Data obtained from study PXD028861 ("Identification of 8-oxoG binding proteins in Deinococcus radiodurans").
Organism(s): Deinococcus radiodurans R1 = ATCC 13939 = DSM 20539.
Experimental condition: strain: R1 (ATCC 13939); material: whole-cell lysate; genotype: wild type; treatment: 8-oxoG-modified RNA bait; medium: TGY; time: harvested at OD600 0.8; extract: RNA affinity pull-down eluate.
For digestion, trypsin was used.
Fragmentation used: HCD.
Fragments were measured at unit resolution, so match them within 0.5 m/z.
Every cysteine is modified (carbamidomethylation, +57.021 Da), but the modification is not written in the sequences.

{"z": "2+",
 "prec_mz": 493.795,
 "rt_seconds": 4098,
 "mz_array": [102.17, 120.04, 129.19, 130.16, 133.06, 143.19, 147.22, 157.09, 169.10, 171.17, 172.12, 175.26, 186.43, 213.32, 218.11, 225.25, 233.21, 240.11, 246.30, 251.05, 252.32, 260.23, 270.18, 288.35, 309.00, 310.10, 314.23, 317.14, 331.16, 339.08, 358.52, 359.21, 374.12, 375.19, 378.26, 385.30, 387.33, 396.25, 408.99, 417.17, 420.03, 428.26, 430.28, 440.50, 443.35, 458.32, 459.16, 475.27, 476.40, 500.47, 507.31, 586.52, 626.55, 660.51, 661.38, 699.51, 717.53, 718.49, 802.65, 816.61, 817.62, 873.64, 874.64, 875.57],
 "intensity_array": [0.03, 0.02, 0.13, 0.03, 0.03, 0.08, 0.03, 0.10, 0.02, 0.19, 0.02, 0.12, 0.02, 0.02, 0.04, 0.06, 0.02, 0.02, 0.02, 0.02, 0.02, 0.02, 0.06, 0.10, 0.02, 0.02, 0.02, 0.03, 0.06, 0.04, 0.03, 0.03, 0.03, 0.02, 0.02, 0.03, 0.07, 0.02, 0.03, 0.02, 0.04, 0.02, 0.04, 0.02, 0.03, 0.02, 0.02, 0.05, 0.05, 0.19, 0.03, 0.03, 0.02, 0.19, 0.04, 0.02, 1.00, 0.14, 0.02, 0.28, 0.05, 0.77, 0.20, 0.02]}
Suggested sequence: IGVGCIVLR [confident]
Modified residues: only the fixed ones
Chemical formula: C43H79N13O11S
Calculated mass: 985.5743 Da
Organism: Deinococcus radiodurans
Residues the ladder does not order: none
Peak assignments:
143.19	a2
157.09	y1-H2O
171.17	b2
175.26	y1
252.32	b3-H2O
288.35	y2
387.33	y3
500.47	y4
660.51	y5
661.38	y5 M+1
699.51	b7
717.53	y6
718.49	y6 M+1
816.61	y7
817.62	y7 M+1
873.64	y8
874.64	y8 M+1